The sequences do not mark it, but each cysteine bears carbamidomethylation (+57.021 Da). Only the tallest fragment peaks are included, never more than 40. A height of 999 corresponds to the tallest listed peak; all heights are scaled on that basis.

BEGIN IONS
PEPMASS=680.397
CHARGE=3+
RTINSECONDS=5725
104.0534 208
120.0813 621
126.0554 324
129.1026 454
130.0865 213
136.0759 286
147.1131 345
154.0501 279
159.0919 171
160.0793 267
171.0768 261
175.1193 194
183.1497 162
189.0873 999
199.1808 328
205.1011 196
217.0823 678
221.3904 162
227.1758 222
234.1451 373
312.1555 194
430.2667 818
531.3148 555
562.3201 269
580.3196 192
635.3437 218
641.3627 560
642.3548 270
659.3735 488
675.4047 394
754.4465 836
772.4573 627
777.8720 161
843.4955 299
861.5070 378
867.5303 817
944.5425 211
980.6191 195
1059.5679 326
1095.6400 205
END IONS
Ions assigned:
ion	m/z
y1	147.1131
y2	234.1451
y4	430.2667
y5	531.3148
y6	659.3735
y7	772.4573
y8	843.4955
y9	944.5425
y10	1059.5679
b6	641.3627
b7	754.4465
b8	867.5303
b9	980.6191
b10	1095.6400
y1-H2O	129.1026
y1-NH3	130.0865
internal DT-CO	189.0873
internal IL-CO	199.1808
internal DT	217.0823
internal IL	227.1758
Peptide call: KDLNGILLLDTALQTPVSK (firm)
Modified residues: none; Explained intensity: 65%; Bonds covered: 12 of 18; Taxon: Homo sapiens; Precursor neutral mass: 2038.169 Da

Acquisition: The material is from Homo sapiens. The sample: material: bladder tissue; method: LC-MS/MS, Q Exactive HF. The digest was prepared with trypsin. Note that fragmentation was by HCD.